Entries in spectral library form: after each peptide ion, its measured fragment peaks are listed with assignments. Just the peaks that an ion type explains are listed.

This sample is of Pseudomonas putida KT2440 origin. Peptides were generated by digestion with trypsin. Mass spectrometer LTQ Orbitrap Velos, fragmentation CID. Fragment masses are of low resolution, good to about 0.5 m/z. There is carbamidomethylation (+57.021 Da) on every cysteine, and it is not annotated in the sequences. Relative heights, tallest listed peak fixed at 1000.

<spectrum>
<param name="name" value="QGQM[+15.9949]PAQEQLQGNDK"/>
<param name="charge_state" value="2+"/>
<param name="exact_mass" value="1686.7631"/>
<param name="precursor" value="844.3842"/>
<mz>433.21 561.22 614.02 674.24 687.91 739.24 869.18 931.16 932.16 1059.27 1110.28 1227.34</mz>
<rel_int>510 229 228 300 379 339 266 915 694 422 249 1000</rel_int>
<ion>"y4" "y5" "y11 2+" "y6" "y12 2+" "b7-H2O" "b8-NH3" "y8" "y8 iso1" "y9" "b10-NH3" "y11"</ion>
</spectrum>
Match confidence: 0.99

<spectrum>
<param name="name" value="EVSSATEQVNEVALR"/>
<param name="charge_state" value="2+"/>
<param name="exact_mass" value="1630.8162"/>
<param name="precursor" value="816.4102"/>
<mz>359.26 458.26 587.28 701.24 702.34 913.23 914.18 928.17 929.30 931.25 1045.47 1057.41 1058.33 1158.49 1159.42 1273.46</mz>
<rel_int>575 279 434 1000 566 233 171 778 241 123 126 357 152 502 290 162</rel_int>
<ion>"y3" "y4" "y5" "y6" "y6 iso1" "b9-H2O" "b9-H2O iso1" "y8" "y8 iso1" "b9" "b10" "y9" "y9 iso1" "y10" "y10 iso1" "b12"</ion>
</spectrum>
Match confidence: 0.99